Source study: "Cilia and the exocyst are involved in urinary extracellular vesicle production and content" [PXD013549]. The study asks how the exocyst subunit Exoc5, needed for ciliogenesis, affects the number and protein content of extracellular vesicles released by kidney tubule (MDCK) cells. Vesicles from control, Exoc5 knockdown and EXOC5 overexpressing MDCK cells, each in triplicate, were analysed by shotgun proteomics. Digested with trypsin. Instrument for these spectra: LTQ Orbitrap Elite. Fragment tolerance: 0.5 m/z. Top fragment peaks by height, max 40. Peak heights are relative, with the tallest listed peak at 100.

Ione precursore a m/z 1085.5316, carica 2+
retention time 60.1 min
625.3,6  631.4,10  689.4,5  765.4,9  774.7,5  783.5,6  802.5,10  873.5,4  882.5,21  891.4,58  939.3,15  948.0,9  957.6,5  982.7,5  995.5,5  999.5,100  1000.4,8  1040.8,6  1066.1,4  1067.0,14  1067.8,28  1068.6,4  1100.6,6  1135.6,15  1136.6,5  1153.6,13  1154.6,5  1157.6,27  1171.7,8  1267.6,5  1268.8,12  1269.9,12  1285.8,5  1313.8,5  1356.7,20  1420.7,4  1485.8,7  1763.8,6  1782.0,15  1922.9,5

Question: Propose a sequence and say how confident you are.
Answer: TSSIPAQEAQGTPPEEEVATK (confident, 99%)

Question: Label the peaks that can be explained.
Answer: y17-18^2 = 882.5; y17^2 = 891.4; y18^2 = 948.0; b10-18 = 995.5; y9 = 999.5; y9 iso1 = 1000.4; y10 = 1100.6; b12-18 = 1153.6; y11 = 1157.6; b12 = 1171.7; y12-18 = 1267.6; y12 = 1285.8; y13 = 1356.7; y14 = 1485.8; y17-18 = 1763.8; y17 = 1782.0; b19 = 1922.9

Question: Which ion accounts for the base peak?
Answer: The peak at m/z 999.5 is assigned to y9, which represents the last 9 residues (PPEEEVATK), charge 1+.